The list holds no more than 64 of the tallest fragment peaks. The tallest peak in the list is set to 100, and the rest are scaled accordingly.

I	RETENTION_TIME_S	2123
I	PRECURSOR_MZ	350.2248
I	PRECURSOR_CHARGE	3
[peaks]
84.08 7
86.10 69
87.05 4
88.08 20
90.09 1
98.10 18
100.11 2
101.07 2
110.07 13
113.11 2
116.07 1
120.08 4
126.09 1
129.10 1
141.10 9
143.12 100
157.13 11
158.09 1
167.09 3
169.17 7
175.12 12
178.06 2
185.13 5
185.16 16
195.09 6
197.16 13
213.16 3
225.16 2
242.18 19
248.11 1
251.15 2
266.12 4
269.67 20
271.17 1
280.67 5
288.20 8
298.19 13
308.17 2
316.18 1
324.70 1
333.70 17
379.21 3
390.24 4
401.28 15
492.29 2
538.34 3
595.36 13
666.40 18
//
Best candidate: (+57.02)-LVIAGHLLR
Certainty: 0.75
Next best: other (0.25)
Measured neutral mass: 1047.653 Da
Fragment matches:
| m/z | ion |
|---|---|
| 86.10 | immonium L/I |
| 110.07 | immonium H |
| 143.12 | a_1 |
| 157.13 | int IA-CO |
| 158.09 | y_1-NH3 |
| 167.09 | int GH-CO |
| 175.12 | y_1 |
| 185.13 | int IA |
| 185.16 | int VI-CO |
| 195.09 | int GH |
| 213.16 | int VI |
| 242.18 | a_2 |
| 251.15 | int HL |
| 266.12 | int AGH |
| 269.67 | y_4^2+ |
| 271.17 | y_2-NH3 |
| 288.20 | y_2 |
| 298.19 | y_5^2+ |
| 308.17 | int GHL |
| 333.70 | y_6^2+ |
| 379.21 | int IAGH |
| 390.24 | y_7^2+ |
| 401.28 | y_3 |
| 538.34 | y_4 |
| 595.36 | y_5 |
| 666.40 | y_6 |

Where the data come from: Experimental condition: genotype: wild type. The proteins were cleaved with trypsin. The fragments were produced by HCD.